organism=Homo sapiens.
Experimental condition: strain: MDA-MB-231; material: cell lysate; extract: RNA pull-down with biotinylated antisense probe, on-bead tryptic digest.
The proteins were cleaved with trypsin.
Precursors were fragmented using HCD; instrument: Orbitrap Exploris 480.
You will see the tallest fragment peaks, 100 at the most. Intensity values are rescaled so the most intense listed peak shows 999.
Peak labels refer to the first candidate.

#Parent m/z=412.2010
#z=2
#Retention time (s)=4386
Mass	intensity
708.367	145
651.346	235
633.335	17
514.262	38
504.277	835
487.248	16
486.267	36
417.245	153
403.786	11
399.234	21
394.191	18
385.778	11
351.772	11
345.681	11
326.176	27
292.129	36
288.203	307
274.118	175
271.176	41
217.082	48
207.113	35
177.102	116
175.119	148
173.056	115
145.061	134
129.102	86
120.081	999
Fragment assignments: 175.119 y1, 288.203 y2, 417.245 y3, 504.277 y4, 651.346 y5, 326.176 y5²⁺, 708.367 y6, 173.056 b2, 271.176 y2-NH3, 399.234 y3-H2O, 486.267 y4-H2O, 487.248 y4-NH3, 633.335 y5-H2O, 345.681 y6-H2O²⁺, 145.061 a2, 292.129 a3, 217.082 internal SE, 120.081 imm(F)
Putative IDs:
  DGFSELR [99%]
Molecular formula: C35H54N10O13; Precursor mass error: +0.3 ppm; Share of listed intensity explained: 87%; Bonds covered: 6 of 6; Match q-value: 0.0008; From protein: Poly [ADP-ribose] polymerase 1 (PARP1, P09874); Measured neutral mass: 822.387 Da